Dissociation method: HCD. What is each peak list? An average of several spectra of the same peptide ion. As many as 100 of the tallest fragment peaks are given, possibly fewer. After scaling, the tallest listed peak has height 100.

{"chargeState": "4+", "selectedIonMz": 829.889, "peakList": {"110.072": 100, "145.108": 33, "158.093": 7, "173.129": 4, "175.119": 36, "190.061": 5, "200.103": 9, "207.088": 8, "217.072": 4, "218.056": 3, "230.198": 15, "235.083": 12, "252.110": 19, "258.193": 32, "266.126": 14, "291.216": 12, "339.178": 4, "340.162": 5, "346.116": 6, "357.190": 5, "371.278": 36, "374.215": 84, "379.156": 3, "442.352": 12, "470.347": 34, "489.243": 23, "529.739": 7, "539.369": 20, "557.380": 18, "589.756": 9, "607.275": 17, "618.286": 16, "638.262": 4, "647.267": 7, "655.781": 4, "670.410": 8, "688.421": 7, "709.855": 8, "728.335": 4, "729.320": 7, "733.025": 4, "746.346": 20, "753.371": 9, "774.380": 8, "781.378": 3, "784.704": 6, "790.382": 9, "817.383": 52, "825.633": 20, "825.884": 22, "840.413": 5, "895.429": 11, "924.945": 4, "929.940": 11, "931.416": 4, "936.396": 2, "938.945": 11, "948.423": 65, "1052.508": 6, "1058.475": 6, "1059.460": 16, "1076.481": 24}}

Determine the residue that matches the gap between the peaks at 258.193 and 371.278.
With a residue mass of 113.084, leucine or isoleucine (L/I) matches the gap of 113.085.

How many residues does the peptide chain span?
Residue count: 27.

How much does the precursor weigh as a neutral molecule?
M = (m/z − 1.00728) × 4 = 3315.527 Da.

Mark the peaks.
110.072	imm. H
145.108	tag ion
158.093	y1-17
175.119	y1
200.103	AQ internal
230.198	a1
252.110	NH internal
258.193	b1
266.126	HQ internal
346.116	C(cam)QG internal
357.190	y3-17
371.278	b2
374.215	y3
442.352	a3
470.347	b3
489.243	y4
529.739	y9-18^2
539.369	b4-18
557.380	b4
607.275	y10^2
618.286	y5
655.781	y11-17^2
670.410	b5-18
688.421	b5
709.855	b11^2
728.335	y6-18
729.320	y6-17
746.346	y6
774.380	b12^2
790.382	b19^3
817.383	y7
825.633	prec-17^4
825.884	prec-17^4 M+1
895.429	b14^2
929.940	b15-18^2
938.945	b15^2
948.423	y8
1052.508	b17^2
1058.475	y9-18
1059.460	y9-17
1076.481	y9

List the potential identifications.
(itraq4)-LLVSMC(cam)QGNRDENQSINHQMAQEDAQR [0.99]

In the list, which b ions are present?
b1, b2, b3, b4, b5, b11, b12, b14, b15, b17 and b19.

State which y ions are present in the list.
y1, y3, y4, y5, y6, y7, y8, y9 and y10.

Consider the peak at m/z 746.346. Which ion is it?
m/z 746.346 is assigned as y6, that is, the last 6 residues (QEDAQR), charge 1+.